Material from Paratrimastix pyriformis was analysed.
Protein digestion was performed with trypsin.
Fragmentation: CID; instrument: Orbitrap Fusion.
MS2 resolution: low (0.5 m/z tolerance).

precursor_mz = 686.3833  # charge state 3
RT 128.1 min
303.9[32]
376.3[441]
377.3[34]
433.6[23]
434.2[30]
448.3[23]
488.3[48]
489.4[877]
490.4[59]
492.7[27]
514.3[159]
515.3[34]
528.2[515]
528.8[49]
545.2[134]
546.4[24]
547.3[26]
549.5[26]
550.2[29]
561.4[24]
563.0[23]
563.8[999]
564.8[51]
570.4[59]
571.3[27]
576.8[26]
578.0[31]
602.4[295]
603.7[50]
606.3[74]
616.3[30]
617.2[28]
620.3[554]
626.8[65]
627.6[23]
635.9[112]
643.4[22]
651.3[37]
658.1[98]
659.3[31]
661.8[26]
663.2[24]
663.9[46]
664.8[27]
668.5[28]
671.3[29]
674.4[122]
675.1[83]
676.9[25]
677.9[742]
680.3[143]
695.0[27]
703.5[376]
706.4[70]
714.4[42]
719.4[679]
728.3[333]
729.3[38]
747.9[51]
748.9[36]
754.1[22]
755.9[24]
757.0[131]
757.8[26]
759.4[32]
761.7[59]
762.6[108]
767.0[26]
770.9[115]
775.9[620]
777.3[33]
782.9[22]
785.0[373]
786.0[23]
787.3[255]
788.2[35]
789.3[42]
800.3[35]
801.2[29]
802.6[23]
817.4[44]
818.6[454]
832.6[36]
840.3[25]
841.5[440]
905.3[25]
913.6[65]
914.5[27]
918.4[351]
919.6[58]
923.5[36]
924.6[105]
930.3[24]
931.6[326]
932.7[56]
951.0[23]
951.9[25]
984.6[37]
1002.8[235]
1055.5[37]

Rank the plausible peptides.
[TMT6plex]-EADIEMHALDTLLK[TMT6plex] (very high, 99%)

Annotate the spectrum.
y1 at 376.3 | y2 at 489.4 | y3 at 602.4 | y4 at 703.5 | y5 at 818.6 | y6 at 931.6 | y7 at 1002.8 | y8^2 at 570.4 | y9^2 at 635.9 | y11^2 at 757.0 | b3 at 545.2 | b5 at 787.3 | b6 at 918.4 | b7 at 1055.5 | b7^2 at 528.2 | b8^2 at 563.8 | b9^2 at 620.3 | b10^2 at 677.9 | b11^2 at 728.3 | b12^2 at 785.0 | b13^2 at 841.5 | y6-18 at 913.6 | b11-18^2 at 719.4 | b12-18^2 at 775.9 | prec-18^3 at 680.3 | y1 13C at 377.3 | y2 13C at 490.4 | b3 13C at 546.4 | b5 13C at 788.2 | y6-18 13C at 914.5 | b6 13C at 919.6 | y6 13C at 932.7

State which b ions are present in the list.
b3, b5, b6, b7, b8, b9, b10, b11, b12 and b13.